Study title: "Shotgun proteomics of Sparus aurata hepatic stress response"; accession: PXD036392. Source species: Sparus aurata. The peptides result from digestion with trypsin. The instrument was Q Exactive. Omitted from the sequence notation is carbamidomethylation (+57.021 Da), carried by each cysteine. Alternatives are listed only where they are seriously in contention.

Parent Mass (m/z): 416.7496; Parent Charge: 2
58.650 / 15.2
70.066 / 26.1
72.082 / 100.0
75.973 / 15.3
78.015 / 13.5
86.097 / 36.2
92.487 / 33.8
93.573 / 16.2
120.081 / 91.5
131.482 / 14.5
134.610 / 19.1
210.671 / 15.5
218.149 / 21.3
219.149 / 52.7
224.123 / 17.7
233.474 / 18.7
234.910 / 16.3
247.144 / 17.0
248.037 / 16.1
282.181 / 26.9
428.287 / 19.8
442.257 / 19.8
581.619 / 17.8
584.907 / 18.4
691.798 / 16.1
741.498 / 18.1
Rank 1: VFASPLAK
Assignment confidence: 0.90
Modifications: none
Formula: C40H65N9O10
Calculated monoisotopic mass: 831.4854 Da
Mass error: -1.0 ppm
Matched intensity: 56%
Bond coverage: 3 of 7
From protein: Acetyltransferase component of pyruvate dehydrogenase complex (DLAT, A0A671VAA6)
Location: 343-350
Order taken from the database: V1-F2, A3-S4, P5-L6, A7-K8
Annotation:
58.650 / 15.2 ?
70.066 / 26.1 imm. P
72.082 / 100.0 imm. V
75.973 / 15.3 ?
78.015 / 13.5 ?
86.097 / 36.2 imm. L/I
92.487 / 33.8 ?
93.573 / 16.2 ?
120.081 / 91.5 imm. F
131.482 / 14.5 ?
134.610 / 19.1 ?
210.671 / 15.5 ?
218.149 / 21.3 y2
219.149 / 52.7 a2
224.123 / 17.7 ?
233.474 / 18.7 ?
234.910 / 16.3 ?
247.144 / 17.0 b2
248.037 / 16.1 ?
282.181 / 26.9 int PLA
428.287 / 19.8 y4
442.257 / 19.8 ?
581.619 / 17.8 ?
584.907 / 18.4 ?
691.798 / 16.1 ?
741.498 / 18.1 ?